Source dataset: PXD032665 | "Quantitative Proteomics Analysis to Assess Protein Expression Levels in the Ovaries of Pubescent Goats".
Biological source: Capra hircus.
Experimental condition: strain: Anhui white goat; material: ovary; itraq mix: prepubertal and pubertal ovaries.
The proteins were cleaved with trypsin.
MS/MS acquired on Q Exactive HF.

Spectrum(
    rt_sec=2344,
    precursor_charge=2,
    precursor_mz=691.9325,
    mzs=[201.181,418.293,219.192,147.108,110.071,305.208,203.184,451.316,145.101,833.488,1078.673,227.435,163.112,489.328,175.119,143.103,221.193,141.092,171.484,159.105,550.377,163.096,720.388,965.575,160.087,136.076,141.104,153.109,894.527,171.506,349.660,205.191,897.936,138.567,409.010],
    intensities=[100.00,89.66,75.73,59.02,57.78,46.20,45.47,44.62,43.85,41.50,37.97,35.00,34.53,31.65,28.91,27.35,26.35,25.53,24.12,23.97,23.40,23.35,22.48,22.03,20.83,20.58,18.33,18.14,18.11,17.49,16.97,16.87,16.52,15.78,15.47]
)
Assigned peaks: 305.208 = whole tag, 418.293 = b1, 451.316 = y1, 489.328 = b2, 550.377 = y2, 720.388 = b4, 833.488 = b5, 894.527 = y5, 965.575 = y6
Peptide candidates: {"[+304.2054]-LAC[+71.0371]GLVK[+304.2054]": "75%"}
Measured neutral mass: 1381.850 Da